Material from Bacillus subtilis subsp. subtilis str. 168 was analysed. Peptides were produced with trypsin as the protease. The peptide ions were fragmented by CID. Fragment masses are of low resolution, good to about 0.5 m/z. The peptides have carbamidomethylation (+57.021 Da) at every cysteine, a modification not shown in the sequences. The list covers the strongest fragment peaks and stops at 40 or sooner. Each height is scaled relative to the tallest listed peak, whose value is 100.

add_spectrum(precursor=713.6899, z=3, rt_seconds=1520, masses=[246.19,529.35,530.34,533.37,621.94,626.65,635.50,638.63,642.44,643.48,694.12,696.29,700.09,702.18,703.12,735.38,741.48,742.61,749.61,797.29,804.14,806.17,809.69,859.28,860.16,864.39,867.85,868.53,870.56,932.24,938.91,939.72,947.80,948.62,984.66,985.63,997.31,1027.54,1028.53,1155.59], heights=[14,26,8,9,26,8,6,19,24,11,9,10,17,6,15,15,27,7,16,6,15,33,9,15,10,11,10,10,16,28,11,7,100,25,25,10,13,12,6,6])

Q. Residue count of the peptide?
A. Peptide length = 18 residues.

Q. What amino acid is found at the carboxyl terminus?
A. K = lysine.

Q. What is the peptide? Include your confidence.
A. FEKQSDEYKNEVLPADVK (99%)

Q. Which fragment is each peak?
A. 246.19 is y2 | 529.35 is y5 | 530.34 is y5+i | 533.37 is b4 | 621.94 is y16^3 | 635.50 is b10^2 | 638.63 is y11^2 | 642.44 is y6 | 643.48 is y6+i | 694.12 is y12-H2O^2 | 700.09 is b11^2 | 703.12 is y12^2 | 735.38 is b6 | 741.48 is y7 | 742.61 is y7+i | 749.61 is b12^2 | 804.14 is y14^2 | 806.17 is b13^2 | 864.39 is b7 | 867.85 is y15^2 | 870.56 is y8 | 932.24 is y16^2 | 947.80 is b16^2 | 984.66 is y9 | 985.63 is y9+i | 997.31 is b17^2 | 1027.54 is b8 | 1028.53 is b8+i | 1155.59 is b9